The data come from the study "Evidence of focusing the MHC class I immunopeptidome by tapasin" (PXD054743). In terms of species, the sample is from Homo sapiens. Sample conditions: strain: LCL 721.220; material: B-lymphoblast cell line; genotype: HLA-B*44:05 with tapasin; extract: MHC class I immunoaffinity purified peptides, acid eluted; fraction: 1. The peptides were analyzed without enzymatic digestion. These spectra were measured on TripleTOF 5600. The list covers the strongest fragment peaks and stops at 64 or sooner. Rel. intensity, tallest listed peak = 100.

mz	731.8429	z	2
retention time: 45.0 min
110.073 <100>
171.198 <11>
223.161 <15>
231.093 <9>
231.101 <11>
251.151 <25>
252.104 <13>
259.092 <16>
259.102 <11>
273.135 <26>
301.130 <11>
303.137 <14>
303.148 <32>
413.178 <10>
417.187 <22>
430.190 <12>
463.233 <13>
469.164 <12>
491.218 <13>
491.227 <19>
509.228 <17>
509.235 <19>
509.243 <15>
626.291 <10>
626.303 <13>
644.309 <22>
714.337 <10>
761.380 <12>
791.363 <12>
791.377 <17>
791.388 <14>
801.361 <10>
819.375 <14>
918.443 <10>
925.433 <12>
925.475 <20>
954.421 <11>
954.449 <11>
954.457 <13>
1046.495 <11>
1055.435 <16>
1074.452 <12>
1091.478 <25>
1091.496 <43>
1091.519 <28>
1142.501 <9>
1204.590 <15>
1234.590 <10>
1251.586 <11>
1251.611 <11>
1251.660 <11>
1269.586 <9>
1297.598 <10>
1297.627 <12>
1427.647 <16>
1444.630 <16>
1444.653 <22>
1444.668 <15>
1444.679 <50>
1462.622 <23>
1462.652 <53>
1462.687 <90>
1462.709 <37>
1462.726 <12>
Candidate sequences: {"EELHYFVQNHF": 0.99}
Modified residues: none
Formula: C69H91N17O19
Explained intensity: 32%
Marked peaks:
110.073 <100> = Imm-H
171.198 <11> = unknown
223.161 <15> = unknown
231.093 <9> = unknown
231.101 <11> = a2
251.151 <25> = unknown
252.104 <13> = unknown
259.092 <16> = b2
259.102 <11> = unknown
273.135 <26> = unknown
301.130 <11> = unknown
303.137 <14> = unknown
303.148 <32> = y2
413.178 <10> = unknown
417.187 <22> = y3
430.190 <12> = unknown
463.233 <13> = unknown
469.164 <12> = unknown
491.218 <13> = unknown
491.227 <19> = b4-H2O
509.228 <17> = unknown
509.235 <19> = b4
509.243 <15> = unknown
626.291 <10> = unknown
626.303 <13> = unknown
644.309 <22> = y5
714.337 <10> = unknown
761.380 <12> = unknown
791.363 <12> = unknown
791.377 <17> = a6
791.388 <14> = y6
801.361 <10> = b6-H2O
819.375 <14> = b6
918.443 <10> = b7
925.433 <12> = unknown
925.475 <20> = unknown
954.421 <11> = unknown
954.449 <11> = y7
954.457 <13> = unknown
1046.495 <11> = b8
1055.435 <16> = unknown
1074.452 <12> = unknown
1091.478 <25> = unknown
1091.496 <43> = y8
1091.519 <28> = unknown
1142.501 <9> = unknown
1204.590 <15> = y9
1234.590 <10> = unknown
1251.586 <11> = unknown
1251.611 <11> = unknown
1251.660 <11> = unknown
1269.586 <9> = unknown
1297.598 <10> = b10
1297.627 <12> = unknown
1427.647 <16> = unknown
1444.630 <16> = unknown
1444.653 <22> = unknown
1444.668 <15> = unknown
1444.679 <50> = unknown
1462.622 <23> = unknown
1462.652 <53> = unknown
1462.687 <90> = unknown
1462.709 <37> = unknown
1462.726 <12> = unknown